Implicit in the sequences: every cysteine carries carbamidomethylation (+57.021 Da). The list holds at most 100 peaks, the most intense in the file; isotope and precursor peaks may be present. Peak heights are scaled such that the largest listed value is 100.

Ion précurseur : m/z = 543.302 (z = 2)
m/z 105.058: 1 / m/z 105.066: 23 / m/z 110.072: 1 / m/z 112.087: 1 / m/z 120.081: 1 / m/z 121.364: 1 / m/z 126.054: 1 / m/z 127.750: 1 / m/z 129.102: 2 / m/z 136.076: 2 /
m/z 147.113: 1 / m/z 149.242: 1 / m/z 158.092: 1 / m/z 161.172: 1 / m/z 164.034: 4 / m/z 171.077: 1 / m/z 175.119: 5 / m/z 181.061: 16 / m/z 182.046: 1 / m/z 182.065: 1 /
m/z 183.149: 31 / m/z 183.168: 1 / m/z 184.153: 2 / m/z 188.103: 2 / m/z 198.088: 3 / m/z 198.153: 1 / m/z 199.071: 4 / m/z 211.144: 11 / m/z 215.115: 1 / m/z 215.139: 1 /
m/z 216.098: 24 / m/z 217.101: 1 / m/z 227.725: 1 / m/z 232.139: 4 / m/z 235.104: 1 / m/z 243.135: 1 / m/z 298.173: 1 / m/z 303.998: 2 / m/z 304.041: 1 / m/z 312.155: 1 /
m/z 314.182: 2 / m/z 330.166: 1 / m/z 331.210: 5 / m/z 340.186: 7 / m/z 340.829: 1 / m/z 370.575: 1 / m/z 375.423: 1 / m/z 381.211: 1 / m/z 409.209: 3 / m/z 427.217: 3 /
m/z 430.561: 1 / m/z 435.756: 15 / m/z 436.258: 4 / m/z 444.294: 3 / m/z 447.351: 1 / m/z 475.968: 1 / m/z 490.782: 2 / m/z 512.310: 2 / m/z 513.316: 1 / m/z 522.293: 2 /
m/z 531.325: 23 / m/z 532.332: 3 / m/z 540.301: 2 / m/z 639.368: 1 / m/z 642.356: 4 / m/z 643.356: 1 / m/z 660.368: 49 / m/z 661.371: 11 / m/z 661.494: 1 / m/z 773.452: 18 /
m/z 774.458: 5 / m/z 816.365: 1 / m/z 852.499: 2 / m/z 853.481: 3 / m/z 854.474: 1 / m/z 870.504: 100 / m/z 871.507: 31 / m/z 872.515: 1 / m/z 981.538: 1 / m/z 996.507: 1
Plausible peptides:
  SQPIESIVGR, 99%
Formula: C46H80N14O16 | Monoisotopic mass: 1084.5877 Da | Protein match: Lysine--tRNA ligase (lysS, A0AAI8MIZ1) | Residues: 62-71 | Protein's organism: Helicobacter cinaedi | Observed mass: 1084.589 Da | Order taken from the database: S1-Q2
What each peak is: imm. R-NH3 = 112.087, y_1-NH3 = 158.092, y_1 = 175.119, int. PI-CO = 183.149, int. PI-CO iso1 = 184.153, a_2 = 188.103, b_2-H2O = 198.088, b_2-NH3 = 199.071, int. PI = 211.144, y_2-NH3 = 215.115, int. IE-CO = 215.139, b_2 = 216.098, b_2 iso1 = 217.101, y_2 = 232.139, int. IE = 243.135, int. IES-H2O = 312.155, y_3-NH3 = 314.182, int. IES = 330.166, y_3 = 331.210, int. PIE = 340.186, b_4-NH3 = 409.209, int. PIES = 427.217, y_8++ = 435.756, y_8++ iso1 = 436.258, y_4 = 444.294, y_9-H2O++ = 490.782, y_5 = 531.325, y_5 iso1 = 532.332, int. PIESI = 540.301, int. PIESIV = 639.368, y_6-H2O = 642.356, y_6-H2O iso1 = 643.356, y_6 = 660.368, y_6 iso1 = 661.371, y_7 = 773.452, y_7 iso1 = 774.458, y_8-H2O = 852.499, y_8-NH3 = 853.481, y_8 = 870.504, y_8 iso1 = 871.507, y_8 iso2 = 872.515, y_9-NH3 = 981.538

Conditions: The sample comes from Helicobacter cinaedi CCUG 18818 = ATCC BAA-847. The sample: strain: ATCC BAA-847. The peptides result from digestion with trypsin. MS/MS acquired on Q Exactive HF.